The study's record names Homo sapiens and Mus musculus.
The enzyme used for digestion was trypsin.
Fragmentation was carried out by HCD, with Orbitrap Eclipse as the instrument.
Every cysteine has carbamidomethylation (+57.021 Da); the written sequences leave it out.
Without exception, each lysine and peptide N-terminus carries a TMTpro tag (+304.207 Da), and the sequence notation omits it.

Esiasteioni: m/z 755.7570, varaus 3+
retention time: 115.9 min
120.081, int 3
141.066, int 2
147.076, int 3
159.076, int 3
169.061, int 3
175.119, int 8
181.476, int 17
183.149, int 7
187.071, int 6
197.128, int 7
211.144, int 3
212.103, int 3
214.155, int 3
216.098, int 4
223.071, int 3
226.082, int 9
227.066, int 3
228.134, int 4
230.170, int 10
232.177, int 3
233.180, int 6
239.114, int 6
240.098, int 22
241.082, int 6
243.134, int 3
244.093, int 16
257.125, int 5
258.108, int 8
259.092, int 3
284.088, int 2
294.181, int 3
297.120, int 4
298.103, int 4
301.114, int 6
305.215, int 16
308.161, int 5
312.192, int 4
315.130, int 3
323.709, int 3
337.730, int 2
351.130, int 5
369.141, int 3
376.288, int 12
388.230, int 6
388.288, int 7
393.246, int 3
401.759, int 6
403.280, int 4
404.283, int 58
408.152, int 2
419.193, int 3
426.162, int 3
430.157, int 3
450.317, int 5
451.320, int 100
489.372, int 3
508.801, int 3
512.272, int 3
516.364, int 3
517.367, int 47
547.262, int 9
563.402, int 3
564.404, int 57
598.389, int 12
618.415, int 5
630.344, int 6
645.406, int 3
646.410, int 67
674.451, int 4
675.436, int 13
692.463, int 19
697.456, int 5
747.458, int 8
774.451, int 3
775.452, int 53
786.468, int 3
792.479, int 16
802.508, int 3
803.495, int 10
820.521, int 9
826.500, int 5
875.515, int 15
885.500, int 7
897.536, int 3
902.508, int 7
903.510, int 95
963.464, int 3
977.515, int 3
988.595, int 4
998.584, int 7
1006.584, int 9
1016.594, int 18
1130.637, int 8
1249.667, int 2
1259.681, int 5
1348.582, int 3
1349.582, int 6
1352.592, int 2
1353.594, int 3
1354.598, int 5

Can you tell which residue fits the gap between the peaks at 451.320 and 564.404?
The residue matching the gap of 113.084 is leucine or isoleucine (L/I), residue mass 113.084.

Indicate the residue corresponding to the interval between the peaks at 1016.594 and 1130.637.
gap=114.043; residue=asparagine (N); residue mass=114.043

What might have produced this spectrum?
VLEEQINEGEQQLK
Confidence: confident

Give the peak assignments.
159.08 [int(EG-CO)] | 169.06 [int(EG-H2O)] | 187.07 [int(EG)] | 216.10 [int(NE-CO)] | 226.08 [int(NE-H2O)] | 228.13 [int(IN)] | 240.10 [int(EQ-H2O)] | 241.08 [int(EE-H2O)] | 243.13 [int(LE)] | 244.09 [int(NE)] | 257.13 [int(QQ)] | 258.11 [int(EQ)] | 259.09 [int(EE)] | 297.12 [int(GEQ-H2O)] | 301.11 [int(NEG)] | 305.22 [whole tag] | 315.13 [int(GEQ)] | 376.29 [a1] | 404.28 [b1] | 430.16 [int(NEGE)] | 451.32 [y1] | 489.37 [a2] | 517.37 [b2] | 564.40 [y2] | 618.42 [a3] | 646.41 [b3] | 674.45 [y3-H2O] | 675.44 [y3-NH3] | 692.46 [y3] | 747.46 [a4] | 775.45 [b4] | 802.51 [y4-H2O] | 803.50 [y4-NH3] | 820.52 [y4] | 875.52 [a5] | 885.50 [b5-H2O] | 903.51 [b5] | 988.60 [a6] | 998.58 [b6-H2O] | 1006.58 [y6] | 1016.59 [b6] | 1130.64 [b7] | 1249.67 [y8] | 1259.68 [b8]